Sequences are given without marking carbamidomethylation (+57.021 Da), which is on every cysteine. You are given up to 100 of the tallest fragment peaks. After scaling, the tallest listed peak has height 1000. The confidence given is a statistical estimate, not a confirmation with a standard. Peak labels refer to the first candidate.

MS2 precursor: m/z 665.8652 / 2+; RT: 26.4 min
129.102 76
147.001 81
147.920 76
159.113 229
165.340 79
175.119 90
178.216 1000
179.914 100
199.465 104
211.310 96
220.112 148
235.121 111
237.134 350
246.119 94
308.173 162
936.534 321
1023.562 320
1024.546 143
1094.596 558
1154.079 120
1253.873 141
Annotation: 175.119 = y1; 936.534 = y8; 1023.562 = y9; 1094.596 = y10; 237.134 = b2; 308.173 = b3
Peptide call: VHASPEHVVVTR 0.90
Modified residues: none | Elemental formula: C58H95N19O17 | Precursor error: +0.4 ppm | Matched intensity: 41% | Bonds covered: 4 of 11 | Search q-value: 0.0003 | Precursor neutral mass: 1329.716 Da | Order taken from the database: V1-H2, P5-T11

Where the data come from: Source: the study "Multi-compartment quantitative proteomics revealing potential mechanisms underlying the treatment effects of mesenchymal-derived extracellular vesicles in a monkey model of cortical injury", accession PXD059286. Species: Macaca mulatta. Digestion of the proteins employed trypsin. The spectra come from Orbitrap Fusion Lumos, and fragmentation was by HCD.